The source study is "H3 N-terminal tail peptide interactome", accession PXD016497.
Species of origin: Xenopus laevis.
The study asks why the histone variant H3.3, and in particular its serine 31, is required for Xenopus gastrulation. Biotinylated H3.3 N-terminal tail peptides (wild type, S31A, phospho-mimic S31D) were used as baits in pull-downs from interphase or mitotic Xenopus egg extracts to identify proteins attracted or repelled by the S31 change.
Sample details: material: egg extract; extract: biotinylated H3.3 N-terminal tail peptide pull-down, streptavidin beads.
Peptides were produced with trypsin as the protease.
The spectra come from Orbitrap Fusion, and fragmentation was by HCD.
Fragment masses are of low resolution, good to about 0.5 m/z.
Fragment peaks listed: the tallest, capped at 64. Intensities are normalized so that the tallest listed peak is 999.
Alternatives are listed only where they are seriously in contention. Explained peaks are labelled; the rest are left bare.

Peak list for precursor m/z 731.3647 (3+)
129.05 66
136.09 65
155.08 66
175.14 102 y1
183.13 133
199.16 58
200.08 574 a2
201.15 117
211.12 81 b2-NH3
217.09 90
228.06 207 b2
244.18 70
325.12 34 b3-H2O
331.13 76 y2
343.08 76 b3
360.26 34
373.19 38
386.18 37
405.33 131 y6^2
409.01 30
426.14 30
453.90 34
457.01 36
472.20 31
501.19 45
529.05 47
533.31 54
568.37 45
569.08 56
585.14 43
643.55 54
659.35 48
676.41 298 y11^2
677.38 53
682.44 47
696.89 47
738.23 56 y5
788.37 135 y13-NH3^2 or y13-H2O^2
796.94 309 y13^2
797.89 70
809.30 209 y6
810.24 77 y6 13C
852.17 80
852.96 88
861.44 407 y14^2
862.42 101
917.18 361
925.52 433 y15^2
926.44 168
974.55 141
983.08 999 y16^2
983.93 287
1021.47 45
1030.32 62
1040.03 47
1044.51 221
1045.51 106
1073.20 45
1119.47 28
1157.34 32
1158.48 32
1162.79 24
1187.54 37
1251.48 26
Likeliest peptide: NLDQEQLSQVLDAMFERR
Chance of being right: 99%
Other possibilities: none
Formula: C92H150N28O32S
Error: +1.4 ppm
Backbone bonds with an ion: 9 of 17
Order taken from the database: N1-L2, Q6-L7, S8-D12, M14-E16